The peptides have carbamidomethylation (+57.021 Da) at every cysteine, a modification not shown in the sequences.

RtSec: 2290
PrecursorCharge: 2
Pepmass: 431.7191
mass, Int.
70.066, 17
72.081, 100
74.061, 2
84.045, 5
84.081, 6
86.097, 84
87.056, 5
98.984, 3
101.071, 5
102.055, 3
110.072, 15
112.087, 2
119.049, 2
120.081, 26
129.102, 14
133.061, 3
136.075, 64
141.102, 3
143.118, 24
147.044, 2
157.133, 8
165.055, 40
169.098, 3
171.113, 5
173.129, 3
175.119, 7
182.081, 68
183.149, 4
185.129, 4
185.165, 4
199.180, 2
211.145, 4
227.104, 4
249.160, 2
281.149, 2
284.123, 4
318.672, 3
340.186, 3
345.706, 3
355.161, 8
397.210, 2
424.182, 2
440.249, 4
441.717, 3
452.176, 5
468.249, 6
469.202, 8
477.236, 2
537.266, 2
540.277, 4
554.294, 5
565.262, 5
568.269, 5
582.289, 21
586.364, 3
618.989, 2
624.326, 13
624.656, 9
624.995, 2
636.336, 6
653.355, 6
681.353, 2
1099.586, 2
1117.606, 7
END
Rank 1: LPEGANVY
Assignment confidence: 98%
Calculated mass: 861.4232 Da
Precursor error: +0.5 ppm
Backbone bonds with an ion: 6 of 7
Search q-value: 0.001
Taxon: Sordaria macrospora
Observed mass: 861.424 Da
Cleavage: one end was not made by the enzyme
Peaks accounted for: 70.066 imm(P) | 72.081 imm(V) | 84.045 imm(E-H2O) | 86.097 imm(L/I) | 87.056 imm(N) | 102.055 imm(E) | 136.075 imm(Y) | 182.081 y1 | 183.149 a2 | 211.145 b2 | 227.104 internal PE | 281.149 y2 | 284.123 internal PEG | 340.186 b3 | 355.161 internal PEGA | 397.210 b4 | 440.249 a5 | 468.249 b5 | 469.202 internal PEGAN | 554.294 a6 | 565.262 b6-NH3 | 568.269 internal PEGANV | 582.289 b6 | 681.353 b7

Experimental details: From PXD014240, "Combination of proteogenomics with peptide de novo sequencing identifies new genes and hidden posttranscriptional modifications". Biological source: Sordaria macrospora. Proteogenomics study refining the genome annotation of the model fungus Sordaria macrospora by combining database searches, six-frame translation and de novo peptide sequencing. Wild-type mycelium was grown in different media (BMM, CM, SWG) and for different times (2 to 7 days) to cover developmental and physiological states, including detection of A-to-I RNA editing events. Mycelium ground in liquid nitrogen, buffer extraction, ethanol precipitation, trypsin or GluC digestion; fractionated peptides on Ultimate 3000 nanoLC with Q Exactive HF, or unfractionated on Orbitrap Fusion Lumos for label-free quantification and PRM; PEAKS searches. Conditions of this sample: strain: R19027 (wild type); genotype: wild type; genome: PRJNA391581; material: mycelium; time: 7 days; medium: BMM liquid medium; method: trypsin digestion, pH 8. Protease: trypsin.